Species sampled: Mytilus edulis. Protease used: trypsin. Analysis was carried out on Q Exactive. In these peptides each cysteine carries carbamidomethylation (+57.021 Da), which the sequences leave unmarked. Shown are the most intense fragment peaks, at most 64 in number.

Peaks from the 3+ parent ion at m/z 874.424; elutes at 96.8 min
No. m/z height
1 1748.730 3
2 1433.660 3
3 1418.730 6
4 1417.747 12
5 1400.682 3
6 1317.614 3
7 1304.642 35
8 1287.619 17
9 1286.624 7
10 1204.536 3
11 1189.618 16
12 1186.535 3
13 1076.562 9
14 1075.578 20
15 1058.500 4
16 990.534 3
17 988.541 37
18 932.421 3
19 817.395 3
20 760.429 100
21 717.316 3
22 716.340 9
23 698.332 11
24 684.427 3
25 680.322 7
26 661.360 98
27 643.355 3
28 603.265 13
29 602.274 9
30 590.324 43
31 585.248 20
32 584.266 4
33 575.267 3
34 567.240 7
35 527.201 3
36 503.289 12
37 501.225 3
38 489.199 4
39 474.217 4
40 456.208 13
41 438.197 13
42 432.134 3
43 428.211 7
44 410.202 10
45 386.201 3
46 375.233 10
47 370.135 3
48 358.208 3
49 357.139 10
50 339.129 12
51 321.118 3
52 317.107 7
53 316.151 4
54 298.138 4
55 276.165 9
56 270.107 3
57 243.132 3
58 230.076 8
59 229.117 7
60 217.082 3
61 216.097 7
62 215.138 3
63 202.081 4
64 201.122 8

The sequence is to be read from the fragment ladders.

Precursor: m/z 874.424; charge: 3+; neutral mass: 2620.250 Da.

For the y series, read from the C-terminus and start from water plus a proton (19.018):
y2 276.165: +257.147 = a gap, perhaps E + K, or R + T
y3 375.233: +99.068 = V
y4 503.289: +128.056 = Q
y5 590.324: +87.035 = S
y6 661.360: +71.036 = A
y7 760.429: +99.069 = V
y9 988.541: +228.112 = a gap, perhaps D + L/I, or E + V, or M + P
y10 1075.578: +87.037 = S
y11 1189.618: +114.040 = N
y12 1304.642: +115.024 = D
MH+ - last y ion: 1316.62 = residues left unassigned

From a start of one proton (1.007), the b ions read from the N-terminal end:
b ion 474.217: +473.210 = residues left unassigned
b ion 603.265: +129.048 = E
b ion 716.340: +113.075 = L/I
b ion 817.395: +101.055 = T
b ion 932.421: +115.026 = D
b ion 1204.536: +272.115 = residues left unassigned
b ion 1317.614: +113.078 = L/I
b ion 1748.730: +431.116 = residues left unassigned

From b 1748.730, y 988.541 and the neutral mass: 115.01 = D
From b 1748.730, y 760.429 and the neutral mass: 113.11 = L/I

Partial sequence: [473.210]ELTD[272.115]LDNSDLVASQV[257.147]. Any L could be I.

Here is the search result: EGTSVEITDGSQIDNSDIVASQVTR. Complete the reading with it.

Gap 473.210 -> EGTSV (473.212)
Gap 272.115 -> GSQ (272.112)
Gap 257.147 -> TR (257.149)
Whole peptide: calculated 2620.246 Da, measured 2620.250.

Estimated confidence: firm
Assigned peaks: 201.122 internal-VT, 202.081 internal-NS, 215.138 internal-IT, 216.097 internal-SQ, 217.082 internal-TD, 229.117 internal-VE, 230.076 internal-DN, 243.132 internal-EI, 270.107 b3-H2O, 276.165 y2, 298.138 internal-SVE-H2O, 316.151 internal-SVE, 317.107 internal-DNS, 357.139 b4-H2O, 358.208 y3-NH3, 375.233 y3, 386.201 internal-GSQI, 432.134 internal-DNSD, 456.208 b5-H2O, 474.217 b5, 503.289 y4, 575.267 a6, 585.248 b6-H2O, 590.324 y5, 603.265 b6, 643.355 y6-H2O, 661.360 y6, 698.332 b7-H2O, 716.340 b7, 760.429 y7, 817.395 b8, 932.421 b9, 988.541 y9, 1075.578 y10, 1186.535 b12-H2O, 1189.618 y11, 1204.536 b12, 1286.624 y12-H2O, 1287.619 y12-NH3, 1304.642 y12, 1317.614 b13, 1400.682 y13-NH3, 1417.747 y13, 1748.730 b17